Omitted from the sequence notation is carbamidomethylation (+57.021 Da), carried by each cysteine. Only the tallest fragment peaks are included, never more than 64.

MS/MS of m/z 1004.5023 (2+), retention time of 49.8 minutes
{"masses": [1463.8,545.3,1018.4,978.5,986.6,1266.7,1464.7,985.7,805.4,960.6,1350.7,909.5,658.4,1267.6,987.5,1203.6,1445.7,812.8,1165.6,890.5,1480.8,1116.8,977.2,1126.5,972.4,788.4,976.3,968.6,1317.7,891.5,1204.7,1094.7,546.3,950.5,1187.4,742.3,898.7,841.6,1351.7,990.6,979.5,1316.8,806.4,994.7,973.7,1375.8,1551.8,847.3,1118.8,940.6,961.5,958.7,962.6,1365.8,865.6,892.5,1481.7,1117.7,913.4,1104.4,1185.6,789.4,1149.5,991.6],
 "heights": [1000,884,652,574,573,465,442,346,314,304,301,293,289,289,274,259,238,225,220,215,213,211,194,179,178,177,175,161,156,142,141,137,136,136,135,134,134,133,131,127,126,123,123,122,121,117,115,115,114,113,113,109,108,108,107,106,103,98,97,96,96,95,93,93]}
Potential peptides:
#1 VEEVADVTM[Oxidation]GGVFLPETAK | 99%
Monoisotopic mass: 2006.9871 Da
Error: +1.5 ppm
Intensity explained: 51%
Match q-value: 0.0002
Species: Chlamydomonas reinhardtii
Precursor neutral mass: 2006.990 Da
Order not shown by the fragments: V1-E2, E3-V4, P15-K19
Marked peaks:
545.3  y5
546.3  y5 iso1
658.4  y6
742.3  b7
788.4  y7-17
789.4  y7-17 iso1
805.4  y7
806.4  y7 iso1
890.5  y17^2
961.5  y9
972.4  b9-18
990.6  b9
991.6  b9 iso1
1104.4  b11
1165.6  y11
1185.6  b12-18
1203.6  b12
1204.7  b12 iso1
1266.7  y12
1267.6  y12 iso1
1350.7  b13
1351.7  b13 iso1
1365.8  y13
1445.7  b14-18
1463.8  b14
1464.7  b14 iso1
1480.8  y14
1481.7  y14 iso1
1551.8  y15

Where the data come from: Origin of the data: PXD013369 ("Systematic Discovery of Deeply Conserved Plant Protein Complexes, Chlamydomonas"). Organism of origin: Chlamydomonas reinhardtii. Experimental condition: run type: fraction series; material: whole cells; fraction: 50. Proteins were proteolysed with trypsin. The experiment used CID for fragmentation. Fragment tolerance: 0.5 m/z.